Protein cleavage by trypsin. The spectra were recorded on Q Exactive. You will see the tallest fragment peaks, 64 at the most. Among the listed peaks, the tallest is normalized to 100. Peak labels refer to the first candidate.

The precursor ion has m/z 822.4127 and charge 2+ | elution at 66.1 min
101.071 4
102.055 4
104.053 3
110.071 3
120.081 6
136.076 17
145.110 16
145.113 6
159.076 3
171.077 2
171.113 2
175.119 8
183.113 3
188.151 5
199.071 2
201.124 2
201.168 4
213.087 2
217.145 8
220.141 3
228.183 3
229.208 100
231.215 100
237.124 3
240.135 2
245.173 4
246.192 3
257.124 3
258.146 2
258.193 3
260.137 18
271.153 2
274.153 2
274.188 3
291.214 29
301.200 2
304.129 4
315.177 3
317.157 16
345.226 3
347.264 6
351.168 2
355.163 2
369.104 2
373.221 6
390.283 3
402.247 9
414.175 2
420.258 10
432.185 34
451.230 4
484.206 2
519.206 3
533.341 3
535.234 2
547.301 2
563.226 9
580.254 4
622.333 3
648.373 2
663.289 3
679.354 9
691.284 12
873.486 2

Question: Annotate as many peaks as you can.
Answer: {"432.19": "b3", "291.21": "y1", "136.08": "Y immonium", "145.11": "cleaved tag", "317.16": "b2", "691.28": "b5", "420.26": "y2", "563.23": "b4", "402.25": "y2-H2O", "101.07": "Q immonium", "102.06": "E immonium", "104.05": "M immonium", "533.34": "y3", "274.19": "y1-NH3", "663.29": "a5", "258.15": "internal VGT", "414.18": "b3-H2O", "240.14": "internal VGT-H2O", "535.23": "a4"}

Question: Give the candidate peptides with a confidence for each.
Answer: [iTRAQ4plex]-GN[Deamidated]DMQVGTYIEK[iTRAQ4plex], 98%